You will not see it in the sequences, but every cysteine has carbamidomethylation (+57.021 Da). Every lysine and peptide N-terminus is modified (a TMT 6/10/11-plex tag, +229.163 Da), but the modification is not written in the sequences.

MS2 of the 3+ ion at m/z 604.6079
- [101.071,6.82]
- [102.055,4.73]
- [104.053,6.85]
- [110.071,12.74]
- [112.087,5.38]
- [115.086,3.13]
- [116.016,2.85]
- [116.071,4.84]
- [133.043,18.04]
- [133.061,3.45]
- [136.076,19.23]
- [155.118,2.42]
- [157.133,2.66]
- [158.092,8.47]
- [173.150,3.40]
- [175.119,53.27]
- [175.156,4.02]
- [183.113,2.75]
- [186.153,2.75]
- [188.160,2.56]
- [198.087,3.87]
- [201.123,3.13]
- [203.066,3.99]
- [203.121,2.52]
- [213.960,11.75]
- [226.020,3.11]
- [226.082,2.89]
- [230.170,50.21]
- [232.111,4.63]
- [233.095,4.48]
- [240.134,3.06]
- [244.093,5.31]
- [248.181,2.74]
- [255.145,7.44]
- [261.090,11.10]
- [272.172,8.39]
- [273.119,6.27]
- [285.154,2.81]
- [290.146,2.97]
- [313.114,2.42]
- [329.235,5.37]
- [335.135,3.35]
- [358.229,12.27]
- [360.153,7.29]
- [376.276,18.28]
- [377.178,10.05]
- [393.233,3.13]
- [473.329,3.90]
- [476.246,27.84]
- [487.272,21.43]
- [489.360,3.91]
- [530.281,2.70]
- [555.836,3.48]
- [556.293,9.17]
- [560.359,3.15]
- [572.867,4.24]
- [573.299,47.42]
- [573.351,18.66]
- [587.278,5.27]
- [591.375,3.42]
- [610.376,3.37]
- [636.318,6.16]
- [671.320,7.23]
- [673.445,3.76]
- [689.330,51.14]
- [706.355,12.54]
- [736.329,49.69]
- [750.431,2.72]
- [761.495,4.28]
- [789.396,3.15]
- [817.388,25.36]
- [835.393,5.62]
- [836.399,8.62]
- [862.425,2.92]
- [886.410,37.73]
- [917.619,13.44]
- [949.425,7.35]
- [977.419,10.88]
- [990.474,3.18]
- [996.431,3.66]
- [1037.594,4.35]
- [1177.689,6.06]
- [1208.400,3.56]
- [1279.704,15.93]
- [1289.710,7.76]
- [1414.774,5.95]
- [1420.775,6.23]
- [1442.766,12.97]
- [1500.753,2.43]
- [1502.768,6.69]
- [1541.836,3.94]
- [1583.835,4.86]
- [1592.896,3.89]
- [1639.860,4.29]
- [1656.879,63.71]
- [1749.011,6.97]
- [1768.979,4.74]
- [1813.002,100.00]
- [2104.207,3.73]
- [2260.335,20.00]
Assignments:
mz,ion
101.071,Imm-Q
102.055,Imm-E
104.053,Imm-M
112.087,Imm-R-NH3
133.043,Imm-C(cam)
158.092,y1-NH3+
175.119,y1+
230.170,tag ion
273.119,y2-NH3+
290.146,y2+
358.229,b1+
360.153,y3-NH3+
377.178,y3+
476.246,y4+
487.272,b2+
556.293,b3-H2O+
587.278,y5-H2O+
671.320,b4-H2O+
689.330,b4+
736.329,y6+
789.396,a5+
817.388,b5+
835.393,y7+
949.425,a6+
977.419,b6+
Peptide call: QESDQCVMEVSDR, probability 99%
PTMs: only the fixed ones | Theoretical neutral mass: 1810.8029 Da | Bond coverage: 10 of 12 | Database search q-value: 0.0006 | Organism: Homo sapiens | Measured neutral mass: 1810.802 Da | Order taken from the database: S3-D4, M8-E9

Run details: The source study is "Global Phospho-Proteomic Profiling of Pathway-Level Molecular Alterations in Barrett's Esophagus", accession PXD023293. The biological source of the sample is Homo sapiens. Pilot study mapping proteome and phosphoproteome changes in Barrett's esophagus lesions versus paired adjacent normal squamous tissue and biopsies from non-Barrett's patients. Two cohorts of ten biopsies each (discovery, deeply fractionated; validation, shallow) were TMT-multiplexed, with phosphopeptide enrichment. Sample details: material: esophageal biopsy; multiplexed: Barrett's esophagus, paired adjacent normal and non-Barrett's control biopsies. Digest: trypsin. The instrument in this experiment was Q Exactive HF-X. The software merged each recognised isotope cluster into one peak at charge 1.